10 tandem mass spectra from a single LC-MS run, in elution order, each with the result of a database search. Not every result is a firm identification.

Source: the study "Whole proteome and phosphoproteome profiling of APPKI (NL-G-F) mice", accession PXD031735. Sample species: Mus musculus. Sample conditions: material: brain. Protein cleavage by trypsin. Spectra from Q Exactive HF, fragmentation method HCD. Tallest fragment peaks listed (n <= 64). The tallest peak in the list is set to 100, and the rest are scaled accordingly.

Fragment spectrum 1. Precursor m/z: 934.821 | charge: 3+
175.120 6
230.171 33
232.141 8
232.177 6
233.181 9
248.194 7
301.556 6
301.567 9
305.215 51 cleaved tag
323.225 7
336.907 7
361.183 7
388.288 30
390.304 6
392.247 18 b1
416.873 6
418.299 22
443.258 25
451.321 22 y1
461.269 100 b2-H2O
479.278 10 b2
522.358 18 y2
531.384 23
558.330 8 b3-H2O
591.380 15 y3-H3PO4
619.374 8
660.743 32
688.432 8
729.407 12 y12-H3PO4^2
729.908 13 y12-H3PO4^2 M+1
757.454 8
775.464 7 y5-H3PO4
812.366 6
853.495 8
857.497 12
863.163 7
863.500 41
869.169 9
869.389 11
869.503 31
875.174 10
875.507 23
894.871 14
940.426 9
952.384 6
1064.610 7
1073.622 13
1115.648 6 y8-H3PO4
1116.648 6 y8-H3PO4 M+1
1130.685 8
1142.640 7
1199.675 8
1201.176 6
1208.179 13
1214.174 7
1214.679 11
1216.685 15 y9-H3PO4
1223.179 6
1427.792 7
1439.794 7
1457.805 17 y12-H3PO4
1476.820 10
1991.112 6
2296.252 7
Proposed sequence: [+304.2071]-SSPAS[+79.9663]K[+304.2071]PGSTPSRPSS[+79.9663]AK[+304.2071] at M+1 (75%); else [+304.2071]-SS[+79.9663]PASK[+304.2071]PGSTPSRPSS[+79.9663]AK[+304.2071] at M+1 (5%); else [+304.2071]-SSPAS[+79.9663]K[+304.2071]PGSTPSRPS[+79.9663]SAK[+304.2071] at M+1 (5%)
Same sequence; the site is what is uncertain.
From protein: Microtubule-associated protein RP/EB family member 2 (Mapre2, Q8R001)
Taxon: Mus musculus

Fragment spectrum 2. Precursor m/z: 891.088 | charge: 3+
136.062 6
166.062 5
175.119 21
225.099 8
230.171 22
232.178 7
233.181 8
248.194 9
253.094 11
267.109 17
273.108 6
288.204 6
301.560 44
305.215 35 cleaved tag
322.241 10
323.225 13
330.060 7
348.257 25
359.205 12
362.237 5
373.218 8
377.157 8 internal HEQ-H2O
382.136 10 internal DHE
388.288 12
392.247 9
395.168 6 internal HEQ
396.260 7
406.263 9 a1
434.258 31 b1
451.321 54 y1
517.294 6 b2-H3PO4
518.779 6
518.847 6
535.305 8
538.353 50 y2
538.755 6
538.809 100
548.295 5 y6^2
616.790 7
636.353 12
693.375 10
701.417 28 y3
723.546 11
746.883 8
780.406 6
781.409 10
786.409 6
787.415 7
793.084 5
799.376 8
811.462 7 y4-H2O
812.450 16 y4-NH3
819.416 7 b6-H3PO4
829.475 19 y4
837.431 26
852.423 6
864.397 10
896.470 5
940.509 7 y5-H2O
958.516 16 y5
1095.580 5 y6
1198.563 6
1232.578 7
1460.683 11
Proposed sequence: [+304.2071]-Q[+0.9840]T[+79.9663]TGSGSSQELDHEQYSK[+304.2071] (90%)
Elemental formula: C96[13C]14H174N25[15N]4O45P
Backbone bonds with an ion: 7 of 17
From protein: Regulating synaptic membrane exocytosis protein 1 (Rims1, Q99NE5)
Taxon: Mus musculus

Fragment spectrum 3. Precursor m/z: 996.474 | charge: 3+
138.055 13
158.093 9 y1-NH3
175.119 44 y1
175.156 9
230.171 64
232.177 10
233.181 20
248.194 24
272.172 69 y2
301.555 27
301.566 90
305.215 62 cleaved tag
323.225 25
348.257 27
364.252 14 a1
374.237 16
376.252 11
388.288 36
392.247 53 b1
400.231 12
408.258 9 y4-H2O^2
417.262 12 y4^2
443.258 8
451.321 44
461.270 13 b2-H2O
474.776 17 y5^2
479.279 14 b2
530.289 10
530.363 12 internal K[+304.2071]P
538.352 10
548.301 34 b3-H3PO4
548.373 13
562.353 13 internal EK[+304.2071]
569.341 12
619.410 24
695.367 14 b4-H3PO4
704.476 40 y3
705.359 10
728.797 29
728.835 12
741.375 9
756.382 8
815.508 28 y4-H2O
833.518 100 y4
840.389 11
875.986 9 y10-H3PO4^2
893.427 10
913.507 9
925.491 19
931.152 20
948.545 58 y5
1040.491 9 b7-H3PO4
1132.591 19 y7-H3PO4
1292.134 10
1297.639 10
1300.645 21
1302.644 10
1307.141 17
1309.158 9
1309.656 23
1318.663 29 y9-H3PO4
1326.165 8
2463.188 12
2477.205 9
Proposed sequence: [+304.2071]-SSS[+79.9663]FSEEK[+304.2071]GES[+79.9663]DDEK[+304.2071]PR at M+1 (75%); else [+304.2071]-SSSFS[+79.9663]EEK[+304.2071]GES[+79.9663]DDEK[+304.2071]PR at M+1 (25%)
Same sequence; the site is what is uncertain.
From protein: Apoptotic chromatin condensation inducer in the nucleus (Acin1, Q9JIX8)
Taxon: Mus musculus

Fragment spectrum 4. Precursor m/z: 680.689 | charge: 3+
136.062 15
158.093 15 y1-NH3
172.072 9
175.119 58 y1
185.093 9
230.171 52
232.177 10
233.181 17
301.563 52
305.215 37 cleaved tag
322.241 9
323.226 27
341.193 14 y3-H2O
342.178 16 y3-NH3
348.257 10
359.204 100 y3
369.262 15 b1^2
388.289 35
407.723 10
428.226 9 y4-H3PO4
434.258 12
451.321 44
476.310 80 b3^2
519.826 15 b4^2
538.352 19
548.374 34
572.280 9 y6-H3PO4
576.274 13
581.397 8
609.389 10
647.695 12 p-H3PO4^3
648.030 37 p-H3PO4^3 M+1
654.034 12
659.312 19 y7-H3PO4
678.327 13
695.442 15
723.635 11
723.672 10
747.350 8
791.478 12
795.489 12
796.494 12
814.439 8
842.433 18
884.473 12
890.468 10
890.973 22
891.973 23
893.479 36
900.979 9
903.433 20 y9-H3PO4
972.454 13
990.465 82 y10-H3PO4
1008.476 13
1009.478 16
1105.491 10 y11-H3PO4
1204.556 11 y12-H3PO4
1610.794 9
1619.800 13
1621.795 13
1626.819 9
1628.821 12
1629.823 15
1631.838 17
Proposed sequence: [+304.2071]-K[+304.2071]VDSPFSSGS[+79.9663]PSR at M+1 (95%)
Elemental formula: C73[13C]14H142N19[15N]4O30P
Backbone bonds with an ion: 5 of 12
From protein: 5'-AMP-activated protein kinase subunit gamma-2 (Prkag2, Q91WG5)
Taxon: Mus musculus

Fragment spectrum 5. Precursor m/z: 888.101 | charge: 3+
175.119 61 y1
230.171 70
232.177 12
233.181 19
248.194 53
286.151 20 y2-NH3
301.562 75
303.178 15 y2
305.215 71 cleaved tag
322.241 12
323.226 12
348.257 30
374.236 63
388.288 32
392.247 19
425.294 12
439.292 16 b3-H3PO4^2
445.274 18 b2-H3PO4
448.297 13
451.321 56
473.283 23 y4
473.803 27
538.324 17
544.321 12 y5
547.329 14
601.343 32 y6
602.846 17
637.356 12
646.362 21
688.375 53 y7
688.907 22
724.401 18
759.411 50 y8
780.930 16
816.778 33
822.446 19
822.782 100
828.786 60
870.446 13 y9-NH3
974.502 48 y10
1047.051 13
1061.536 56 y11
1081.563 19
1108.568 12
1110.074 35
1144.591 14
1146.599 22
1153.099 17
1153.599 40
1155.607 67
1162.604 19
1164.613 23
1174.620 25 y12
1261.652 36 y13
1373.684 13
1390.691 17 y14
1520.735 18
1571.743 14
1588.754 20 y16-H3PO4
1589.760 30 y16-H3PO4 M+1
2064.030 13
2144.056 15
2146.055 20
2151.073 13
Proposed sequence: [+304.2071]-S[+79.9663]AK[+304.2071]S[+79.9663]EESLSSQASGAGLQR at M+1 (75%); else [+304.2071]-S[+79.9663]AK[+304.2071]SEES[+79.9663]LSSQASGAGLQR at M+1 (20%)
Same sequence; the site is what is uncertain.
From protein: Rho GTPase-activating protein 33 (Arhgap33, Q80YF9)
Taxon: Mus musculus

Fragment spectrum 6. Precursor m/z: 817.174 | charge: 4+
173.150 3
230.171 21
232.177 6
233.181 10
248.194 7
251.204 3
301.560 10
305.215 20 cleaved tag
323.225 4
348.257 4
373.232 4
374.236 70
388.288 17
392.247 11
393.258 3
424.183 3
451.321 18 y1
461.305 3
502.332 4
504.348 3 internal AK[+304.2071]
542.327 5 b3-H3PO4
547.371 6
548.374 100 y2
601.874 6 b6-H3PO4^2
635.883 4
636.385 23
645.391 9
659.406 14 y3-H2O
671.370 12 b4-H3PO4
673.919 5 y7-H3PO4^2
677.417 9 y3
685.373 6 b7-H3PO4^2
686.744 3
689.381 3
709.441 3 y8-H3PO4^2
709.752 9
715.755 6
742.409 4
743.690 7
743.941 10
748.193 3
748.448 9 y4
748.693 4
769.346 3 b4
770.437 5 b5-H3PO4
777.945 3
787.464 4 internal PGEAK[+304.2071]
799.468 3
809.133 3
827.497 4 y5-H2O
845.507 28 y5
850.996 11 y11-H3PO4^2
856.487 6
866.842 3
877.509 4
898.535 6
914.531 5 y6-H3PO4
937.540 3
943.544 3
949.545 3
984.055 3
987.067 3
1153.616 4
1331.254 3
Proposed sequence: [+304.2071]-S[+79.9663]PAEVK[+304.2071]S[+79.9663]PGEAK[+304.2071]S[+79.9663]PAEPK[+304.2071] (90%)
Elemental formula: C110[13C]28H232N25[15N]8O49P3
Backbone bonds with an ion: 6 of 17
From protein: Neurofilament heavy polypeptide (Nefh, P19246)
Taxon: Mus musculus

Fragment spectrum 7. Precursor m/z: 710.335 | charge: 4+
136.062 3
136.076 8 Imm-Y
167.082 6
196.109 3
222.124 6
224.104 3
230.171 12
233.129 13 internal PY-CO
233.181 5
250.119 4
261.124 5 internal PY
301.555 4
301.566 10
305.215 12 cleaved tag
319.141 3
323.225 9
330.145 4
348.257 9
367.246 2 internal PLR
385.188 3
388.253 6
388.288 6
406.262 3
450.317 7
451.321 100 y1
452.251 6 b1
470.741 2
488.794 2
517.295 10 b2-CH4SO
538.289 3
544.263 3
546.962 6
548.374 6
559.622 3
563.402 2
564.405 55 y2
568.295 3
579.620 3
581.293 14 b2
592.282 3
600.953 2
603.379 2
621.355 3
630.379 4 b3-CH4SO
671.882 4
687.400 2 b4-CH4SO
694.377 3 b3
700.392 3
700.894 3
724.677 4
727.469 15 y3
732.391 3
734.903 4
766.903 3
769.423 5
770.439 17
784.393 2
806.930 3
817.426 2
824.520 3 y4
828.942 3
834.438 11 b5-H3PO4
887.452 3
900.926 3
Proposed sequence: [+304.2071]-M[+15.9949]ELGT[+79.9663]PLRHS[+79.9663]GSTS[+79.9663]PYLK[+304.2071] (25%); else [+304.2071]-M[+15.9949]ELGT[+79.9663]PLRHSGS[+79.9663]TS[+79.9663]PYLK[+304.2071] (20%); else [+304.2071]-M[+15.9949]ELGT[+79.9663]PLRHSGST[+79.9663]S[+79.9663]PYLK[+304.2071] (15%); else [+304.2071]-M[+15.9949]ELGT[+79.9663]PLRHS[+79.9663]GS[+79.9663]TSPYLK[+304.2071] (10%)
Same sequence; the site is what is uncertain.

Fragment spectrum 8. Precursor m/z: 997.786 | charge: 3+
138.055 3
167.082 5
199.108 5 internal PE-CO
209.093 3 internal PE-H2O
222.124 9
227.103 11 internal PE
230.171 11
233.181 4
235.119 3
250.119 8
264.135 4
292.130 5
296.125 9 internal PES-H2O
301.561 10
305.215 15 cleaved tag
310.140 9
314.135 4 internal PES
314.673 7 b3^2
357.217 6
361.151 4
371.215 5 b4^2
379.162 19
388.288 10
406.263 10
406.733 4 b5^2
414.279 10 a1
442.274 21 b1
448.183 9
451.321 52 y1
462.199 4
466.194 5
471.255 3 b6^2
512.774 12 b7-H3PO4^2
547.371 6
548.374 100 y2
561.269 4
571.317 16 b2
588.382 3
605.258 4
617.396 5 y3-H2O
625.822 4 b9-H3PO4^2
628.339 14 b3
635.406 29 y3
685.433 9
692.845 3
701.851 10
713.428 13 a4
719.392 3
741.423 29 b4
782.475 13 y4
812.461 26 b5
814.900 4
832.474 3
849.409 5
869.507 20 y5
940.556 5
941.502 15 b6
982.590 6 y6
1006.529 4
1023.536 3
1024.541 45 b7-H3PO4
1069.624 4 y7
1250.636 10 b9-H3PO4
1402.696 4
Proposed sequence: [+304.2071]-HEGLAET[+79.9663]PET[+79.9663]S[+79.9663]PESLSFSPK[+304.2071] (90%); else [+304.2071]-HEGLAET[+79.9663]PETS[+79.9663]PES[+79.9663]LSFSPK[+304.2071] (5%)
Same sequence; the site is what is uncertain.
Elemental formula: C109[13C]14H196N25[15N]4O50P3
Backbone bonds with an ion: 13 of 19
From protein: Ankyrin-2 (Ank2, Q8C8R3)
Taxon: Mus musculus

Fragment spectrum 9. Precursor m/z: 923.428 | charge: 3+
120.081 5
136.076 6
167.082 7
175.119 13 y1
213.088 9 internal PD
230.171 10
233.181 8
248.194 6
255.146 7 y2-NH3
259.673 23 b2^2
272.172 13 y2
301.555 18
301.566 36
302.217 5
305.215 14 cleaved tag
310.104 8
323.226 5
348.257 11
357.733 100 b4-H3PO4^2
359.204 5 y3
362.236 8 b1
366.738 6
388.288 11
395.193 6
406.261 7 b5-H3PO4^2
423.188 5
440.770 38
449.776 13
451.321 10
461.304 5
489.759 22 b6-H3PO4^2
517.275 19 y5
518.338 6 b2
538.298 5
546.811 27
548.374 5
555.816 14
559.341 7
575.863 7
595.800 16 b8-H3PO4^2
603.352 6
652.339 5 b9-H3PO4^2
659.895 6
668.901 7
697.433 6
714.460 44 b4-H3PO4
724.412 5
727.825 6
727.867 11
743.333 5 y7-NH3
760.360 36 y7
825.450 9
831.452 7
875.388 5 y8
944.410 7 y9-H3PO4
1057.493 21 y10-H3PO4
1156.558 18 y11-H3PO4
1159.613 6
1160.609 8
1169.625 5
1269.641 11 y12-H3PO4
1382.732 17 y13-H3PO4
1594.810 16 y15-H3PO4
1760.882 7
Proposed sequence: [+304.2071]-GRLT[+79.9663]PS[+79.9663]PDIIVLS[+79.9663]DNEASSPR (98%)
Elemental formula: C102[13C]7H186N29[15N]2O46P3
Backbone bonds with an ion: 8 of 20
From protein: Transcriptional repressor p66-beta (Gatad2b, Q8VHR5)
Taxon: Mus musculus

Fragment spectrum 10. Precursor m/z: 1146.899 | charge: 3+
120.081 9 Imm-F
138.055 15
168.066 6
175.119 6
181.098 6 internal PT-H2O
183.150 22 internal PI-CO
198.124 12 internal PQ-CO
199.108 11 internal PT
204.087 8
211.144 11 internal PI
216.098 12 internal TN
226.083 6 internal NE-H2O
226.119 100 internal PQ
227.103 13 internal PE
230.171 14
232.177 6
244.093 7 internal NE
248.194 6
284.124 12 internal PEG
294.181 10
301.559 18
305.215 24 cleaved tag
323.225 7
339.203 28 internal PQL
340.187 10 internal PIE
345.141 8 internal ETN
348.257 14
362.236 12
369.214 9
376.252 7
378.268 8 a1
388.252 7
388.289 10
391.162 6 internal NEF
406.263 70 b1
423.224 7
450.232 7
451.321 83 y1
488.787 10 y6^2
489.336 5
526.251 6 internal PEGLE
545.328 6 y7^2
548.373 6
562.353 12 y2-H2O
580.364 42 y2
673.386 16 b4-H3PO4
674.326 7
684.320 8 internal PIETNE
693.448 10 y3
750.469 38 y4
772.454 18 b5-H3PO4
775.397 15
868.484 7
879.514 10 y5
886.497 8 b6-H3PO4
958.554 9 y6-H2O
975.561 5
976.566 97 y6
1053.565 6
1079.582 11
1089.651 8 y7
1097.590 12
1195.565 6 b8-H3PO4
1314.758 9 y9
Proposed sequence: [+304.2071]-TPTS[+79.9663]VNQT[+79.9663]PIETNEFPQLPEGLEK[+304.2071] at M+1 (55%); else [+304.2071]-TPT[+79.9663]SVNQT[+79.9663]PIETNEFPQLPEGLEK[+304.2071] at M+1 (40%)
Same sequence; the site is what is uncertain.
From protein: Bridge-like lipid transfer protein family member 1 (Bltp1, A2AAE1)
Taxon: Mus musculus